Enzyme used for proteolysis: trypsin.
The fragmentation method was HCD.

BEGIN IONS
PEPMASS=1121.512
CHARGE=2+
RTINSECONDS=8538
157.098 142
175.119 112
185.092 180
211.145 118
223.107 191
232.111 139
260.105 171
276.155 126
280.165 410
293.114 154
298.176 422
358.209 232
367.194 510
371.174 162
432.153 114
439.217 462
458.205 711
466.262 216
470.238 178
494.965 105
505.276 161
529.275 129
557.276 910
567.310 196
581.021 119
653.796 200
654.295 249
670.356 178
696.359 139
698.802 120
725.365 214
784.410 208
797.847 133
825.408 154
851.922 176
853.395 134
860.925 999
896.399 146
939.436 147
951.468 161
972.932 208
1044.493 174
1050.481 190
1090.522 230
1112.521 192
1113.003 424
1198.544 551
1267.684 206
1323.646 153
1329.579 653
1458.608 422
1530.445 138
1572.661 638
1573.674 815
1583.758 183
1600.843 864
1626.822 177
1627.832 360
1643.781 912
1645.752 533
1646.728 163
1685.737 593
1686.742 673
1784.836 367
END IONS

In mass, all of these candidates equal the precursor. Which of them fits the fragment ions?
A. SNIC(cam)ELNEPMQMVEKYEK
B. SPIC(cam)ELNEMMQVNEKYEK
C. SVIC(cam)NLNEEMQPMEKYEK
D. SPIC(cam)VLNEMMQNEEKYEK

Answer: D
Compare the matched b and y ions: 4 for A, 9 for B, 4 for C and 20 for D.

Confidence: 99%
Fragment annotation: 276.16 (y2 +EK), 439.22 (y3 +Y), 567.31 (y4 +K), 696.36 (y5 +E), 825.41 (y6 +E), 939.44 (y7 +N), 1198.54 (y9 +MQ), 1329.58 (y10 +M), 1458.61 (y11 +E), 1572.66 (y12 +N), 1685.74 (y13 +L), 1784.84 (y14 +V), 972.93 (y15²⁺ +C(cam)), 185.09 (b2 +SP), 298.18 (b3 +I), 458.21 (b4 +C(cam)), 557.28 (b5 +V), 670.36 (b6 +L), 784.41 (b7 +N), 1044.49 (b9 +EM), 1050.48 (y8-NH3), 280.17 (b3-H2O), 157.10 (a2), 1112.52 (p-H2O²⁺), 1113.00 (p-NH3²⁺), 211.15 (internal PI), 232.11 (internal C(cam)V-CO), 260.11 (internal C(cam)V), 293.11 (internal YE), 371.17 (internal PIC(cam)), 1573.67 (y12 13C), 1686.74 (y13 13C)